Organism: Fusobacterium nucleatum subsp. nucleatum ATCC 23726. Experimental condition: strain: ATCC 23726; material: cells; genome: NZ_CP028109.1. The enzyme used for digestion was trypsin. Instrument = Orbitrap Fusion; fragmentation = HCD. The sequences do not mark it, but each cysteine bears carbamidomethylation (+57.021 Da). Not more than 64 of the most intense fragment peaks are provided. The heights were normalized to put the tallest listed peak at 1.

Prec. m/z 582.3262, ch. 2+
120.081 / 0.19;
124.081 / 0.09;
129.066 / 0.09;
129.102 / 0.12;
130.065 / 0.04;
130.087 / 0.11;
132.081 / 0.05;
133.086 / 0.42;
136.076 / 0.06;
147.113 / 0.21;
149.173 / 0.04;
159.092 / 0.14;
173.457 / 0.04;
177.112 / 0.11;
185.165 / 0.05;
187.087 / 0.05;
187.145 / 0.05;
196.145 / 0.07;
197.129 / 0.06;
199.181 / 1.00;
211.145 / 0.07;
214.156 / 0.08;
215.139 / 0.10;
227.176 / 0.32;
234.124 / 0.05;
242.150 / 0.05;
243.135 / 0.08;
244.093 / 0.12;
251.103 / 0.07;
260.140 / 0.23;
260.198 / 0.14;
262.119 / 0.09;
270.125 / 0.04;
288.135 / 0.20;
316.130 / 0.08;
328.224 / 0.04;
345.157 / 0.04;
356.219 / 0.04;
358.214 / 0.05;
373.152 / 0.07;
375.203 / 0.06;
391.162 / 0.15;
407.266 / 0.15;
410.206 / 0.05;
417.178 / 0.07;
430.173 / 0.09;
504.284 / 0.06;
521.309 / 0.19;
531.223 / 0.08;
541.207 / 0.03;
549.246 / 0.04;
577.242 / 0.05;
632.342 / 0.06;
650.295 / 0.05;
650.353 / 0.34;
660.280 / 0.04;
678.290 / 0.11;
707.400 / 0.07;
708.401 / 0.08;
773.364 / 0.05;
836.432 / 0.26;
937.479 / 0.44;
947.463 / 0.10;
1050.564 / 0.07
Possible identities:
1. LLTWENFLK (0.99)
Modifications: none
Theoretical neutral mass: 1162.6386 Da
Error: -0.7 ppm
Matched intensity: 71%
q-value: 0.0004
From protein: Tetratricopeptide repeat protein (HMPREF0397_1322, D5RDN7)
Protein positions: 183-191
Species: Fusobacterium nucleatum
Observed mass: 1162.638 Da
Residues the ladder does not order: none
What each peak is:
  120.081 F immonium
  129.102 y1-H2O
  130.087 y1-NH3
  147.113 y1
  159.092 W immonium
  187.145 internal LT-CO
  197.129 internal LT-H2O
  199.181 a2
  215.139 internal LT
  227.176 b2
  234.124 internal NF-CO
  244.093 internal EN
  260.140 internal TW-CO
  260.198 y2
  262.119 internal NF
  270.125 internal TW-H2O
  288.135 internal TW
  316.130 internal WE
  328.224 b3
  373.152 internal ENF-H2O
  375.203 internal NFL
  391.162 internal ENF
  407.266 y3
  410.206 y6-NH3²⁺
  417.178 internal TWE
  430.173 internal WEN
  504.284 y4-NH3
  521.309 y4
  531.223 internal TWEN
  577.242 internal WENF
  632.342 y5-H2O
  650.353 y5
  836.432 y6
  937.479 y7
  1050.564 y8